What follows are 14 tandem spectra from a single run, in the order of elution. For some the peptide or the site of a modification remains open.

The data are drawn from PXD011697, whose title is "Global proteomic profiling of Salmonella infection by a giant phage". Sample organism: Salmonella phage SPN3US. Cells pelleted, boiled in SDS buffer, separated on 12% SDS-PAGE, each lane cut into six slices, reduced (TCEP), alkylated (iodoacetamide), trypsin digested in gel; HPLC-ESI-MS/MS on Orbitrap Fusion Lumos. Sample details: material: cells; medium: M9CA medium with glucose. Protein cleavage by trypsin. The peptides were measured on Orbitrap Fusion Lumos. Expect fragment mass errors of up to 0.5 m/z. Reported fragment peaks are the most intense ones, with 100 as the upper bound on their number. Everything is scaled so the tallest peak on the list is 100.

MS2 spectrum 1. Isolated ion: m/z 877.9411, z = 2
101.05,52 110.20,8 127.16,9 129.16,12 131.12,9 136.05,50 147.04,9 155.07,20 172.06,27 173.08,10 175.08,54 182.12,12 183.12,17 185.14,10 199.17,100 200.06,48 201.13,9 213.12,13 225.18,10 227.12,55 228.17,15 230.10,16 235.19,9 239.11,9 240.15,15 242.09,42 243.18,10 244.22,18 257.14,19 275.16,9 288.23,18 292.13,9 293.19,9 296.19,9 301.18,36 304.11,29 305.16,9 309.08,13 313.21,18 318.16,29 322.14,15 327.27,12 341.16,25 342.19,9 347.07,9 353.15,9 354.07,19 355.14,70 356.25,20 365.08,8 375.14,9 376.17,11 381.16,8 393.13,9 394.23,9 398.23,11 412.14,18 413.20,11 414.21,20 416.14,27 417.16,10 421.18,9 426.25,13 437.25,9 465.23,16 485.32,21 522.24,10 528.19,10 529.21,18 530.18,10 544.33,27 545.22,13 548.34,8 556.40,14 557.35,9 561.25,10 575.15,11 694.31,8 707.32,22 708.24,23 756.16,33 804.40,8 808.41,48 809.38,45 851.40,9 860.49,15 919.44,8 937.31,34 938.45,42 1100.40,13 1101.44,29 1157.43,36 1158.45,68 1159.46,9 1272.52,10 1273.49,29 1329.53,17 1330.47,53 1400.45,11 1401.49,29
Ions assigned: 136.05 = Y immonium, 175.08 = y(1), 199.17 = a(2), 227.12 = b(2), 288.23 = y(2), 327.27 = a(3), 355.14 = b(3), 356.25 = b(3) iso1, 398.23 = a(4) or y(3)-H2O, 416.14 = y(3), 417.16 = y(3) iso1, 426.25 = b(4), 465.23 = b(5)-H2O, 544.33 = y(4), 545.22 = y(4) iso1, 707.32 = y(5), 808.41 = y(6), 919.44 = y(7)-H2O or a(9), 937.31 = y(7), 1100.40 = y(8), 1157.43 = y(9), 1272.52 = y(10), 1329.53 = y(11), 1400.45 = y(12)
Interpretation: LLQAGN[+0.9840]GYETYQQLR
Confidence: likely, 75%
Other candidates: LLQAGNGYETYQ[+0.9840]QLR - long shot, 20%; LLQAGNGYETYQQ[+0.9840]LR - long shot, 5%
These differ only in where the modification sits.

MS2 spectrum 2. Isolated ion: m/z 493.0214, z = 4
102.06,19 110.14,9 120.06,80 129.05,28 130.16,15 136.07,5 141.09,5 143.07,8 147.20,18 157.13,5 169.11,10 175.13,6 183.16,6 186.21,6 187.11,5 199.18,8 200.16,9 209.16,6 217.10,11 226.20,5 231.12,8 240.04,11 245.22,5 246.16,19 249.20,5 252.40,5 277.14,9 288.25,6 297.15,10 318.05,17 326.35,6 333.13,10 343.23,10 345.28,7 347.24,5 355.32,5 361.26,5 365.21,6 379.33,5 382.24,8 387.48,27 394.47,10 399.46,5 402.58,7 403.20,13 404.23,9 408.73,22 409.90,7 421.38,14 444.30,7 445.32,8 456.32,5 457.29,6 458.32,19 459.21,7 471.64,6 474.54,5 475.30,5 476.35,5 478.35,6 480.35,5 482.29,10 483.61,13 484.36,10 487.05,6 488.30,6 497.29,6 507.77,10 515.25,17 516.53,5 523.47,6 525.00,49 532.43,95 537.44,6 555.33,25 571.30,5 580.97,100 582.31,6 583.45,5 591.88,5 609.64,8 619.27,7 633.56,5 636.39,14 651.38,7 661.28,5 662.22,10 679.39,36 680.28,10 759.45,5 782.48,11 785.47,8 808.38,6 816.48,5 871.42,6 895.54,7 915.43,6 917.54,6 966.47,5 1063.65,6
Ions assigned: 110.14 = H immonium, 120.06 = F immonium, 129.05 = y(1)-H2O, 136.07 = Y immonium, 147.20 = y(1), 183.16 = b(2)-NH3, 200.16 = b(2), 246.16 = y(2), 345.28 = y(3), 347.24 = b(3), 482.29 = y(4), 515.25 = b(5)-NH3, 532.43 = y(9)++ or b(5), 537.44 = b(10)++, 580.97 = y(10)++, 619.27 = y(5), 679.39 = b(6), 680.28 = b(6) iso1, 782.48 = y(6), 808.38 = b(7), 895.54 = y(7), 966.47 = y(8), 1063.65 = y(9)
Interpretation: KAFGQFEPPALYHHVVK picked at isotope +1
Confidence: near certain, 99%

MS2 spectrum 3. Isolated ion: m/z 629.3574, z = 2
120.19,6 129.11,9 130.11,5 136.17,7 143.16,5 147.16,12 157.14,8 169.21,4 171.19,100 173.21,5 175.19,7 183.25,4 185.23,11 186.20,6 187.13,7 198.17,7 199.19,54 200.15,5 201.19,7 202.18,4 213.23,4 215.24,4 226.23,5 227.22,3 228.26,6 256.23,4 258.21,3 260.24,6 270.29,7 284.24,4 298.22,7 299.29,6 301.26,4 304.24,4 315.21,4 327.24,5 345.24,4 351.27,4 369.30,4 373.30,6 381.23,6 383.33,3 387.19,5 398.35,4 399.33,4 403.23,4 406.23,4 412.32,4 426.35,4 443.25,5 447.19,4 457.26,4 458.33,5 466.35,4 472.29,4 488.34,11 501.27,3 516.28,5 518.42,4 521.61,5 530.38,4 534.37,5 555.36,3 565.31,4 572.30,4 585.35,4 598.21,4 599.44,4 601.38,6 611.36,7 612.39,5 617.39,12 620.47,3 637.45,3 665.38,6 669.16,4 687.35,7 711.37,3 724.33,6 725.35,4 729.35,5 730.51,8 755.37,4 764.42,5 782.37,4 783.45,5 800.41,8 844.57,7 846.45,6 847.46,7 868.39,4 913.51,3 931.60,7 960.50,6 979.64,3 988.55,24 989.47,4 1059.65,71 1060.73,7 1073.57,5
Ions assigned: 129.11 = y(1)-H2O, 147.16 = y(1), 171.19 = a(2), 199.19 = b(2), 260.24 = y(2), 270.29 = b(3), 327.24 = b(4), 373.30 = y(3), 488.34 = y(4), 599.44 = y(5)-H2O, 617.39 = y(5), 730.51 = y(6), 844.57 = y(7), 913.51 = y(8)-H2O, 931.60 = y(8), 988.55 = y(9), 989.47 = y(9) iso1, 1059.65 = y(10), 1060.73 = y(10) iso1
Interpretation: VVAGSNLQ[+0.9840]DIIK
Confidence: toss-up, 60%
Other candidates: VVAGSN[+0.9840]LQDIIK - toss-up, 40%
These differ only in where the modification sits.

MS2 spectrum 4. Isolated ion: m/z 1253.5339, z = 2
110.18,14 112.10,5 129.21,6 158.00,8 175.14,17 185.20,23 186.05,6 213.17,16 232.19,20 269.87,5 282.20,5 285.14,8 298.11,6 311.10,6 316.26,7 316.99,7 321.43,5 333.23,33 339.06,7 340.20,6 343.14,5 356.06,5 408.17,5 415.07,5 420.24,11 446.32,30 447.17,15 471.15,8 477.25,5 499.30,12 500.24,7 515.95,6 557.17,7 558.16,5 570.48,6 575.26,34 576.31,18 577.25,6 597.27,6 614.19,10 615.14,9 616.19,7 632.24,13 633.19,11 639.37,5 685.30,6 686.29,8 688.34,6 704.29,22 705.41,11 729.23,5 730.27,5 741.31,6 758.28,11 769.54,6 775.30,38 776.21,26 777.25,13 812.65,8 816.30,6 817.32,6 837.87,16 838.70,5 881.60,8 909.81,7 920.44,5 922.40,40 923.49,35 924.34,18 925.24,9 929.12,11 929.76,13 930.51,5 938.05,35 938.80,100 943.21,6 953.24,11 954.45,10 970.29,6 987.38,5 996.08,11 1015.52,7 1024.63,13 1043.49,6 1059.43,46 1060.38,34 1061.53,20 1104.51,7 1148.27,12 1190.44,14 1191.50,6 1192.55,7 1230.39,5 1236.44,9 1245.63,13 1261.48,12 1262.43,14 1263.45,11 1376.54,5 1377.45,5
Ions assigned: 110.18 = H immonium, 158.00 = y(1)-NH3, 175.14 = y(1), 185.20 = a(2), 213.17 = b(2), 232.19 = y(2), 282.20 = b(3)-H2O, 316.26 = y(3)-NH3, 333.23 = y(3), 446.32 = y(4), 499.30 = b(5)-H2O, 575.26 = y(5), 614.19 = b(6)-H2O, 632.24 = b(6), 686.29 = y(6)-H2O, 704.29 = y(6), 705.41 = y(6) iso1, 729.23 = b(8)-NH3, 758.28 = y(7)-NH3, 775.30 = y(7), 816.30 = b(9)-NH3, 922.40 = y(8), 938.05 = y(17)++, 953.24 = b(10)-NH3, 970.29 = b(10), 1059.43 = y(9), 1060.38 = y(9) iso1, 1190.44 = y(10), 1191.50 = y(10) iso1, 1261.48 = y(11), 1376.54 = y(12), 1377.45 = y(12) iso1
Interpretation: VLSC[+57.0215]GN[+0.9840]GGSHC[+57.0215]DAMHFAEELTGR
Confidence: very likely, 90%

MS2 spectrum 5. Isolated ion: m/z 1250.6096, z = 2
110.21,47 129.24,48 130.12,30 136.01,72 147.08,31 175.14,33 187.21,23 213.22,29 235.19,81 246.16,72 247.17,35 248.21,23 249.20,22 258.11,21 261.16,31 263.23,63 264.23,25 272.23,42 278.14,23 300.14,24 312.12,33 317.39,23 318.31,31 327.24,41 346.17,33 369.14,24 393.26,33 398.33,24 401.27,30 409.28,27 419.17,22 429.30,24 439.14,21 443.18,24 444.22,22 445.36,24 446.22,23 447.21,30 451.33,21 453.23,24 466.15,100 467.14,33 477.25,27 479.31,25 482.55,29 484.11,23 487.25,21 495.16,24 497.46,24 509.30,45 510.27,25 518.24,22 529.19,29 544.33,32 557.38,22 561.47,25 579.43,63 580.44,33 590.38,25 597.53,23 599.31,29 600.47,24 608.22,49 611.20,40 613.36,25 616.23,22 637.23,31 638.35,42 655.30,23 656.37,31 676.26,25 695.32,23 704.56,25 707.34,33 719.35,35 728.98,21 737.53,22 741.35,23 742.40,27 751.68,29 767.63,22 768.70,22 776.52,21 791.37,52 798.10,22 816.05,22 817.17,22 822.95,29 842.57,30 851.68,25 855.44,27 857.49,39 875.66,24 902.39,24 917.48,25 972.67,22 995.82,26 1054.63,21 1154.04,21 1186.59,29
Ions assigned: 110.21 = H immonium, 147.08 = y(1), 235.19 = a(2), 246.16 = y(2), 263.23 = b(2), 409.28 = y(3), 466.15 = y(4), 467.14 = y(4) iso1, 509.30 = b(4), 579.43 = y(5), 590.38 = b(5)-H2O, 608.22 = b(5), 707.34 = b(6), 742.40 = y(6), 855.44 = y(7)
Interpretation: YVMDVVQHPDTETELYIGYVK picked at isotope +1
Confidence: near certain, 98%

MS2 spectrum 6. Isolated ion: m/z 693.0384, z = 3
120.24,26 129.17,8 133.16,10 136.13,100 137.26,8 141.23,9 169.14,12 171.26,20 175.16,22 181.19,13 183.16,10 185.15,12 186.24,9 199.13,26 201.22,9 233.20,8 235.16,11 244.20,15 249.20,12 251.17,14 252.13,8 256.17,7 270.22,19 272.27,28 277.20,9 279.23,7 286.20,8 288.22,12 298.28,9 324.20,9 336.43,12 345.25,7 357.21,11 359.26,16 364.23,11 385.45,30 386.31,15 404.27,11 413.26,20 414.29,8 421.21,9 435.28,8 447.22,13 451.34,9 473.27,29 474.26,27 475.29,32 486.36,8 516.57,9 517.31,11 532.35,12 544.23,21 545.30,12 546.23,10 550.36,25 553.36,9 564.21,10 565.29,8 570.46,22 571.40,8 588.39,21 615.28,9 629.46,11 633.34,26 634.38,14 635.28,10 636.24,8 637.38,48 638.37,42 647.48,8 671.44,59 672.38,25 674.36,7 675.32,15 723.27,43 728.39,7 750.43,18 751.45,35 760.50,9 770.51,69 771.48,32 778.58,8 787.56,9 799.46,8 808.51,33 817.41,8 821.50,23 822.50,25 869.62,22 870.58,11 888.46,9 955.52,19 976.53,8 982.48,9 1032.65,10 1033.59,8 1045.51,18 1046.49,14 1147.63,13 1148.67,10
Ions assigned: 120.24 = F immonium, 136.13 = Y immonium, 175.16 = y(1), 199.13 = b(2), 270.22 = b(3), 272.27 = y(2), 336.43 = y(5)++, 357.21 = b(4), 385.45 = y(3), 486.36 = b(5)-H2O, 553.36 = y(4)-NH3, 570.46 = y(4), 571.40 = y(4) iso1, 615.28 = b(6)-H2O, 633.34 = b(6), 634.38 = b(6) iso1, 671.44 = y(5), 672.38 = y(5) iso1, 674.36 = y(11)++, 723.27 = y(12)++, 770.51 = y(6), 771.48 = y(6) iso1, 778.58 = y(13)-H2O++, 787.56 = y(13)++, 799.46 = b(8)-H2O, 817.41 = b(8), 869.62 = y(7), 870.58 = y(7) iso1, 1032.65 = y(8), 1033.59 = y(8) iso1, 1045.51 = b(10), 1046.49 = b(10) iso1, 1147.63 = y(9), 1148.67 = y(9) iso1
Interpretation: TPASFEPSIDYVVTK[+57.0215]IPR
Confidence: likely, 75%
Other candidates: something unlisted - long shot, 25%

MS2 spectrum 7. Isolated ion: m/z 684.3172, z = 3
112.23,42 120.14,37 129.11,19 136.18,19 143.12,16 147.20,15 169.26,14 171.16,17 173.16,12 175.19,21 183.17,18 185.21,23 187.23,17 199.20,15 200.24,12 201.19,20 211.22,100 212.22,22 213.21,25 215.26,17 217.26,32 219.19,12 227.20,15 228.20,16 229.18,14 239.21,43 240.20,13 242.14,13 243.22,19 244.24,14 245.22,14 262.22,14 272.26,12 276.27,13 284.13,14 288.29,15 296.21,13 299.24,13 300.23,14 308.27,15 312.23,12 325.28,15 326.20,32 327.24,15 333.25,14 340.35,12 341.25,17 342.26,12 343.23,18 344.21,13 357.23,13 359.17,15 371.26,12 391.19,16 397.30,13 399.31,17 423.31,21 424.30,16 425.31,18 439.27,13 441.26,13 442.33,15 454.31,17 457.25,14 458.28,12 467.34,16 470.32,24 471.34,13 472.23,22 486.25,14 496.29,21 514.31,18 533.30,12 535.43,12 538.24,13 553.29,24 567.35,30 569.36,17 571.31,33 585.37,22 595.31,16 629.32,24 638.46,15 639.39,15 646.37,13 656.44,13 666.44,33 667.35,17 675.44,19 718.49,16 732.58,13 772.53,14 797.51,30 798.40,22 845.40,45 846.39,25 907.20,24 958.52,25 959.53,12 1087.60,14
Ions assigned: 120.14 = F immonium, 175.19 = y(1), 211.22 = a(2), 239.21 = b(2), 262.22 = y(2), 308.27 = b(3)-H2O, 326.20 = b(3), 333.25 = y(3), 439.27 = b(4)-H2O, 457.25 = b(4), 470.32 = y(4), 496.29 = b(5)-H2O, 514.31 = b(5), 553.29 = y(5)-H2O, 571.31 = y(5), 629.32 = b(6), 638.46 = y(12)++, 845.40 = y(8), 846.39 = y(8) iso1, 907.20 = y(17)++, 958.52 = y(9), 959.53 = y(9) iso1, 1087.60 = y(10)
Interpretation: [+26.0157]-VLSMGDFSTELC[+57.0215]GGTHASR
Confidence: very likely, 90%

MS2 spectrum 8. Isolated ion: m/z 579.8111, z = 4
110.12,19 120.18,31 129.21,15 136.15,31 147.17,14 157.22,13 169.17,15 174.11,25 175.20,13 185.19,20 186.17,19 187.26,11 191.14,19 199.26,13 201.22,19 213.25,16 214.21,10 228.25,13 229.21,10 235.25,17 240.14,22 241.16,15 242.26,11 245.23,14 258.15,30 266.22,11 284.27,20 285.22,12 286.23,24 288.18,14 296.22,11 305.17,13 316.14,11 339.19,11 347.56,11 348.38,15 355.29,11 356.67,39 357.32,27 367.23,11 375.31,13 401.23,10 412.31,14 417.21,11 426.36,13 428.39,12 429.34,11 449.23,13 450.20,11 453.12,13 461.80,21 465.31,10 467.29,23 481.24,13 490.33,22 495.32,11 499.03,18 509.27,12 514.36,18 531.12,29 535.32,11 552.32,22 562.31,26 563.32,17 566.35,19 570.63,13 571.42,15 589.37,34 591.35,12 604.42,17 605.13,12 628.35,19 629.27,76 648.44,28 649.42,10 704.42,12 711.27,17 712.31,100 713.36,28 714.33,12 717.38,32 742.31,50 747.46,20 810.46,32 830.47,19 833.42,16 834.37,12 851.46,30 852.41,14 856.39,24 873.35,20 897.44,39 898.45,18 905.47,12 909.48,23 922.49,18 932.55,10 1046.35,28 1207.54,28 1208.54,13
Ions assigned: 110.12 = H immonium, 120.18 = F immonium, 147.17 = y(1), 240.14 = b(2)-H2O, 258.15 = b(2), 284.27 = y(2), 296.22 = b(5)++, 339.19 = b(3)-H2O, 355.29 = y(3), 356.67 = y(6)++, 357.32 = b(3), 461.80 = b(8)++, 591.35 = b(5), 704.42 = b(6), 712.31 = y(6), 713.36 = y(6) iso1, 833.42 = b(7)-H2O, 851.46 = b(7) or b(16)++, 897.44 = y(8), 898.45 = y(8) iso1, 905.47 = b(8)-NH3, 922.49 = b(8), 1207.54 = b(11), 1208.54 = b(11) iso1
Interpretation: [+42.0106]-TNVPHIFAIGDIVGQPM[+15.9949]LAHK
Confidence: likely, 80%
Other candidates: something unlisted - long shot, 20%

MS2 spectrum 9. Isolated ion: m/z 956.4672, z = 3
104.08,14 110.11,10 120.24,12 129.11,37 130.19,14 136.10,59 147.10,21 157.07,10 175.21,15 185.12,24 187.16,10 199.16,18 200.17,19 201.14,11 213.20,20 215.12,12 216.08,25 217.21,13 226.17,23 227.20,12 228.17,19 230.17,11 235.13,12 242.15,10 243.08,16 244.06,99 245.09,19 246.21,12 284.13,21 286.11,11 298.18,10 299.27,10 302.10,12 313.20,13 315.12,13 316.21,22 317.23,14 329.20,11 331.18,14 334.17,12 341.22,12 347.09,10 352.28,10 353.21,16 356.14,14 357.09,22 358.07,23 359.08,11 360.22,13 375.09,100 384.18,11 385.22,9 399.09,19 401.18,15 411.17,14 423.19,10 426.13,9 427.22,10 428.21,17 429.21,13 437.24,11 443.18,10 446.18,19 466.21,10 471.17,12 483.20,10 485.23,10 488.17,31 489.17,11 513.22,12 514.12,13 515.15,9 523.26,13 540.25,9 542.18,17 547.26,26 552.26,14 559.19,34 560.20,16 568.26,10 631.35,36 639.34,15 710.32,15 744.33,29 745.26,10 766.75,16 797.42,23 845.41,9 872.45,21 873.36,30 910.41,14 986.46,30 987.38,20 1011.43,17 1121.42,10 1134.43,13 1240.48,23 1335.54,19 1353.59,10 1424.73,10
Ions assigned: 136.10 = Y immonium, 157.07 = y(1)-H2O, 316.21 = y(6)++, 360.22 = y(3), 411.17 = b(3), 471.17 = y(4)-H2O, 489.17 = y(4), 540.25 = b(4), 542.18 = y(5)-H2O, 560.20 = y(5), 631.35 = y(6), 639.34 = b(5), 744.33 = y(7), 745.26 = y(7) iso1, 766.75 = y(14)++, 845.41 = a(7), 872.45 = y(8), 873.36 = b(7), 986.46 = b(8), 1134.43 = y(10), 1335.54 = b(11)
Interpretation: [+26.0157]-RLDEVYALYADPDADFDKLAAEQGR
Confidence: toss-up, 45%
Other candidates: something unlisted - toss-up, 55%

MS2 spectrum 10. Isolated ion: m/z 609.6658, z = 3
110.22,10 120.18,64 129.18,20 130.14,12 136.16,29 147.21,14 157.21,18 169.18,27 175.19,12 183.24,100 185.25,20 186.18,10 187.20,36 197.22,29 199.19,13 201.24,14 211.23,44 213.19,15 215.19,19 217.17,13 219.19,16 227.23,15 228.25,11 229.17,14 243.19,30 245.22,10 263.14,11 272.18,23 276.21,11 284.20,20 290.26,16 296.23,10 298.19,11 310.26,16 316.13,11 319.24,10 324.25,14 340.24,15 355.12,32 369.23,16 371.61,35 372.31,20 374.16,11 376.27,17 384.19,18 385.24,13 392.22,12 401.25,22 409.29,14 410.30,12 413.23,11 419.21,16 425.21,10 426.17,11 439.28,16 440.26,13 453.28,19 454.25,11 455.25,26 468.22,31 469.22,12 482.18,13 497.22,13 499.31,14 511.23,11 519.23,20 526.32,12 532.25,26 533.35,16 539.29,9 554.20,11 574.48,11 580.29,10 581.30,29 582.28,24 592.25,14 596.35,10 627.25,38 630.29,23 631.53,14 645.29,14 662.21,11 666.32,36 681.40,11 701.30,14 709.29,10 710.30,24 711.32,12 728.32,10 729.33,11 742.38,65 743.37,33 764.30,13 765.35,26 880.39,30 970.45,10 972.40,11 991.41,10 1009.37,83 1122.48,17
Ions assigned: 120.18 = F immonium, 147.21 = y(1), 272.18 = b(3) or y(2)-H2O, 290.26 = y(2), 369.23 = b(4), 371.61 = y(6)++, 419.21 = y(3), 468.22 = b(5), 469.22 = b(5) iso1, 532.25 = y(4), 581.30 = b(6), 645.29 = y(5), 710.30 = b(7), 711.32 = b(7) iso1, 742.38 = y(6), 743.37 = y(6) iso1, 970.45 = y(8), 972.40 = b(9)
Interpretation: VGDPVIEFDLPLLEE[+14.0157]K
Confidence: toss-up, 45%
Other candidates: VGDPVIEFDLPLLE[+14.0157]EK - toss-up, 40%
These differ only in where the modification sits.

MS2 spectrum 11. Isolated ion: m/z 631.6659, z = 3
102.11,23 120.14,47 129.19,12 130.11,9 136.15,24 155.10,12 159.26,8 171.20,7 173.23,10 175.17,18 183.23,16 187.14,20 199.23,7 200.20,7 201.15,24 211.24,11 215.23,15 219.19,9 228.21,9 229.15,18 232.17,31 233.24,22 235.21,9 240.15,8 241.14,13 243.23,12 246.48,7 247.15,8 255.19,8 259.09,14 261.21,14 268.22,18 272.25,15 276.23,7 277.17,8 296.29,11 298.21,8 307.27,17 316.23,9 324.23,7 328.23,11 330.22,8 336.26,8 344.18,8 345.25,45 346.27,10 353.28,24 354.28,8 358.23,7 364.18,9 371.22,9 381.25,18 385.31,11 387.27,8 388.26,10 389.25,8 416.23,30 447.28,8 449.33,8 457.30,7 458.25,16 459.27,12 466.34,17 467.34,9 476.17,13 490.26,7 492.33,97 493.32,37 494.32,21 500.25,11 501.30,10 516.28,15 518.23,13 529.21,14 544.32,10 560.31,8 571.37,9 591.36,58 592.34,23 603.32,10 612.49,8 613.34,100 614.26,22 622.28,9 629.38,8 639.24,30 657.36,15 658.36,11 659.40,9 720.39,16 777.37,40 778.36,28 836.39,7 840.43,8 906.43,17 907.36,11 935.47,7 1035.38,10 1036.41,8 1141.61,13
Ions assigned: 120.14 = F immonium, 136.15 = Y immonium, 175.17 = y(1), 261.21 = b(2), 272.25 = y(2), 307.27 = y(5)++, 344.18 = b(3)-H2O, 385.31 = y(3), 458.25 = b(4)-H2O, 476.17 = b(4), 516.28 = y(4), 571.37 = y(10)++, 613.34 = y(5), 614.26 = y(5) iso1, 622.28 = b(5)-NH3, 639.24 = b(5), 840.43 = y(7), 906.43 = b(8), 907.36 = b(8) iso1, 1141.61 = y(10)
Interpretation: [+42.0106]-AFTNYLPGFNIPMLPR
Confidence: very likely, 85%
Other candidates: LGPLLYAEEEGEVFLGR picked at isotope +1 - long shot, 5%
More than one peptide fits the precursor and some of the fragments.

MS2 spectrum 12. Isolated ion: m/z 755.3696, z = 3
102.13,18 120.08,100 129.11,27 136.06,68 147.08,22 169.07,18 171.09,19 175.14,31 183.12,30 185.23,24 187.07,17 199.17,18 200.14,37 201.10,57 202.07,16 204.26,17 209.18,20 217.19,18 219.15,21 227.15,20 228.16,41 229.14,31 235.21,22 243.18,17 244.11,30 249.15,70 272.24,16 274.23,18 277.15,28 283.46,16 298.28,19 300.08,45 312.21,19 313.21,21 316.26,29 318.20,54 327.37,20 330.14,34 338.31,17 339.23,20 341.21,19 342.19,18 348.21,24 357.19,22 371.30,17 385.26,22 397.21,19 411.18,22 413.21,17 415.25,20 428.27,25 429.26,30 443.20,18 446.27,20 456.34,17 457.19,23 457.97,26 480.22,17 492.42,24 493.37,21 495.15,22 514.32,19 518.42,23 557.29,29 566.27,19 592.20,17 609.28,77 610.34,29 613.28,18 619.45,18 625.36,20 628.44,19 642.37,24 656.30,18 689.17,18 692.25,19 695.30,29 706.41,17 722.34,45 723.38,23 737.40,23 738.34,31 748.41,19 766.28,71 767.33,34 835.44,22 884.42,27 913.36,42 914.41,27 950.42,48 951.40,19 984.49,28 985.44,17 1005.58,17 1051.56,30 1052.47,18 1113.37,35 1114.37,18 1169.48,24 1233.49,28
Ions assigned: 120.08 = F immonium, 129.11 = y(1)-H2O, 136.06 = Y immonium, 147.08 = y(1), 187.07 = y(2)-NH3, 300.08 = y(3)-H2O, 318.20 = y(3), 348.21 = b(6)++, 446.27 = y(4), 457.19 = b(8)++, 557.29 = b(10)++, 566.27 = b(5), 592.20 = y(5)-NH3, 609.28 = y(5), 610.34 = y(5) iso1, 695.30 = b(6), 722.34 = y(6), 723.38 = y(6) iso1, 738.34 = a(7), 766.28 = b(7), 767.33 = b(7) iso1, 835.44 = y(7), 913.36 = b(8), 914.41 = b(8) iso1, 950.42 = y(8), 951.40 = y(8) iso1, 984.49 = b(9), 985.44 = b(9) iso1, 1051.56 = y(9), 1052.47 = y(9) iso1, 1113.37 = b(10), 1114.37 = b(10) iso1
Interpretation: AHELDEAFAEVTDLIYQNGK picked at isotope +1
Confidence: near certain, 99%

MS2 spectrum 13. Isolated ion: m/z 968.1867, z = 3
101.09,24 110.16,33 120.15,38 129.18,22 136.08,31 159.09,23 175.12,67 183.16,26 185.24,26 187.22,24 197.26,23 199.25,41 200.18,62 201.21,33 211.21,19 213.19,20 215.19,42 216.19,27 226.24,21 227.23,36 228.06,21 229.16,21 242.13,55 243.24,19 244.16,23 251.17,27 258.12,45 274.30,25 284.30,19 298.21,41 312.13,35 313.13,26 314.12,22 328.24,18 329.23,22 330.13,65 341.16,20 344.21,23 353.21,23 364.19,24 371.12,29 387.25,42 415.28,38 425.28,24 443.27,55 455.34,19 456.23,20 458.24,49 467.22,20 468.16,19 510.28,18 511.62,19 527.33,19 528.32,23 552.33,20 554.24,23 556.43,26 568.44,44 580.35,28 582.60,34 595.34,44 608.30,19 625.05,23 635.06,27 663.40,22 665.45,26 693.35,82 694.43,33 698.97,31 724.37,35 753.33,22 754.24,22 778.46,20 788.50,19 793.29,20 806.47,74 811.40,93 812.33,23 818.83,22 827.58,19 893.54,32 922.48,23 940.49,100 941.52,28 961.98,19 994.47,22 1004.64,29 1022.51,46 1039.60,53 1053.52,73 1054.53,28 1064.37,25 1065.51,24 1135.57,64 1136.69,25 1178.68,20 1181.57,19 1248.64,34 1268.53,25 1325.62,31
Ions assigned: 110.16 = H immonium, 175.12 = y(1), 215.19 = b(2), 274.30 = y(2), 298.21 = y(5)++, 312.13 = b(3)-H2O, 330.13 = b(3), 387.25 = y(3), 425.28 = b(4)-H2O, 443.27 = b(4), 458.24 = y(4), 527.33 = y(9)++, 528.32 = a(5), 556.43 = b(5), 568.44 = b(10)++, 595.34 = y(5), 625.05 = b(11)++, 663.40 = y(12)++, 693.35 = b(6), 694.43 = b(6) iso1, 698.97 = y(13)++, 724.37 = y(6), 753.33 = b(13)++, 778.46 = a(7), 806.47 = b(7), 811.40 = y(7), 812.33 = y(7) iso1, 827.58 = y(15)++, 893.54 = b(8), 922.48 = y(8)-H2O, 940.49 = y(8), 941.52 = y(8) iso1, 961.98 = parent-H2O+++, 1022.51 = b(9), 1053.52 = y(9), 1054.53 = y(9) iso1, 1135.57 = b(10), 1136.69 = b(10) iso1, 1181.57 = y(10), 1248.64 = b(11), 1268.53 = y(11), 1325.62 = y(12)
Interpretation: LTDILHISELLQEAGSQLESEHALVR picked at isotope +1
Confidence: near certain, 99%

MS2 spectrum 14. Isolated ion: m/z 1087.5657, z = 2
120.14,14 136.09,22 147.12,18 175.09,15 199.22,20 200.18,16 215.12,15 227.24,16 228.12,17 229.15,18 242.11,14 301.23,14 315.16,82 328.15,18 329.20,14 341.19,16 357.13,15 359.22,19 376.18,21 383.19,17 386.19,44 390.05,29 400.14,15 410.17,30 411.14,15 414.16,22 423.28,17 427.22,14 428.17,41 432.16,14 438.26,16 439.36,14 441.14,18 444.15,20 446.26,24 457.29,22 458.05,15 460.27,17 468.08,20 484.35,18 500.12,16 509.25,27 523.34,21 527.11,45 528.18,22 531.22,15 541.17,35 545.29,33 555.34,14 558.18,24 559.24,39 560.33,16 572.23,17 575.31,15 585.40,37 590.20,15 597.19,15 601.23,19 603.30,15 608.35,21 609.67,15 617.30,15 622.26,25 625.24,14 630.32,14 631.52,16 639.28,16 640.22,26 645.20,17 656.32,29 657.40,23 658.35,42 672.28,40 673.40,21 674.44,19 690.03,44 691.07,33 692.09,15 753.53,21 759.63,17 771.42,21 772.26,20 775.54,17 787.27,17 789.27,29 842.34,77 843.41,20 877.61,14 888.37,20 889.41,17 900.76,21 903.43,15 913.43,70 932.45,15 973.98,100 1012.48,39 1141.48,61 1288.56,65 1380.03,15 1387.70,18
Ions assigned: none made
Interpretation: none found